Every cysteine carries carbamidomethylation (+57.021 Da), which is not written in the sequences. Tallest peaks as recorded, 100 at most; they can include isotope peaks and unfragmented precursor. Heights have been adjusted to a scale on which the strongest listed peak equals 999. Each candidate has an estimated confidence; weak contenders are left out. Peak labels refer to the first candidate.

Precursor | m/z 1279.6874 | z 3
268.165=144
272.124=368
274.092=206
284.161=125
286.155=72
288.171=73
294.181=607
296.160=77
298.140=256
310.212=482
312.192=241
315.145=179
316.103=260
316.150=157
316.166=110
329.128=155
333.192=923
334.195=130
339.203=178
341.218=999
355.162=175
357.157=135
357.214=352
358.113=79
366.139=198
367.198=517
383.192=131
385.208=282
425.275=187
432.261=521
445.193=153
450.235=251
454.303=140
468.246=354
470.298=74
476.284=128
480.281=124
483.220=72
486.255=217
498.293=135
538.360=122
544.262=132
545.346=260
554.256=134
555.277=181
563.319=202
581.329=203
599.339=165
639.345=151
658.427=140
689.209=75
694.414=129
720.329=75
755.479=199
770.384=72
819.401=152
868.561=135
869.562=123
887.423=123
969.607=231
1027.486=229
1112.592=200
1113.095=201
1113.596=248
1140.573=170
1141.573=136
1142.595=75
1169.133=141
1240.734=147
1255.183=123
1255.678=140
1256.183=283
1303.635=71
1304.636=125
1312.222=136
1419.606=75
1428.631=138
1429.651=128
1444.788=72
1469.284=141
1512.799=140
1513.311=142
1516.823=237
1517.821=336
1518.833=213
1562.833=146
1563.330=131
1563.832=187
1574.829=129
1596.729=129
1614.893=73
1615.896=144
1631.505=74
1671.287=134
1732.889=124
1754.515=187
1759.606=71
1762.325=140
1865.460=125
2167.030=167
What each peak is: {"333.19": "y2", "432.26": "y3", "545.35": "y4", "658.43": "y5", "969.61": "y8", "1444.79": "y12", "1614.89": "y14", "1112.59": "y20^2", "1169.13": "y21^2", "1255.18": "y23^2", "1469.28": "y26^2", "1512.80": "y27^2", "425.28": "b4", "599.34": "b6", "316.17": "y2-17", "310.21": "b3-18", "581.33": "b6-18", "694.41": "b7-18", "272.12": "int. PSS", "294.18": "int. TLP-18", "298.14": "int. VSE-18", "312.19": "int. TLP", "316.15": "int. VSE", "385.21": "int. LPSS", "486.26": "int. PSSIT", "538.36": "int. PLTLI", "334.20": "y2 M+1", "1113.10": "y20^2 M+1", "1113.60": "y20^2 M+2", "1255.68": "y23^2 M+1", "1256.18": "y23^2 M+2", "1513.31": "y27^2 M+1"}
Top hit: ITLPSSITSWQ[+0.9840]ITAIGLSNTHGICVSEPLTLIVWK - strong
Calculated monoisotopic mass: 3836.0434 Da | Mass error: -0.8 ppm | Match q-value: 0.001 | Order not fixed by the main ion series: I1-P4, I7-T8, W10-I12, T13-A14, G16-H21, G22-I23, C24-E27, P28-T30, W34-K35

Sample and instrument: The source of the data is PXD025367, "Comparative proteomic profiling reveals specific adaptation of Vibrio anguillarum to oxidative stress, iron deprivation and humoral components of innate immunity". The peptides result from digestion with trypsin. The measurements used Q Exactive as the mass spectrometer and HCD for fragmentation.